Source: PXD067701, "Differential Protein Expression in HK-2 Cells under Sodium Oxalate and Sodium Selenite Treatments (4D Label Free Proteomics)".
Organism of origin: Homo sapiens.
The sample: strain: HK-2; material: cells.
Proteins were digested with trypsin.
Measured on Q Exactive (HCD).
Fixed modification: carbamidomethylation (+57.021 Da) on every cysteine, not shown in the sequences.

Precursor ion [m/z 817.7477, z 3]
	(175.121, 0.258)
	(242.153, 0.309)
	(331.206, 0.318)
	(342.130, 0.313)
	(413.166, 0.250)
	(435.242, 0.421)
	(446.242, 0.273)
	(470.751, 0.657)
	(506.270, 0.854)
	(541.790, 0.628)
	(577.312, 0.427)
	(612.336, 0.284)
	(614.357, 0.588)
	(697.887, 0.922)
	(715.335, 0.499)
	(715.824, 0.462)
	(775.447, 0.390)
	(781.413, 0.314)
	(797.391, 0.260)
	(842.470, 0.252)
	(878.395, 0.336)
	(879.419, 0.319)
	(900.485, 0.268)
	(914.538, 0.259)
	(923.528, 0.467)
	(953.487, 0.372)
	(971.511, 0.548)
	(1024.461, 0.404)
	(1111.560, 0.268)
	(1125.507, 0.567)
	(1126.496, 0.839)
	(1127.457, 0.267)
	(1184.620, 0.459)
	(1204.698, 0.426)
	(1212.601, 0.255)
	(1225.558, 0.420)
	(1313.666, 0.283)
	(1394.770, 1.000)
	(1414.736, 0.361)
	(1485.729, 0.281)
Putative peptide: LTETVVTEYLNSGNANEAVN[Deamidated]GVR - 25% / FAVWAPADLRVVDCSCRLCR - 20%
Precursor neutral mass: 2450.221 Da
What each peak is (top candidate): 175.121 -> y1 | 331.206 -> y3 | 446.242 -> y4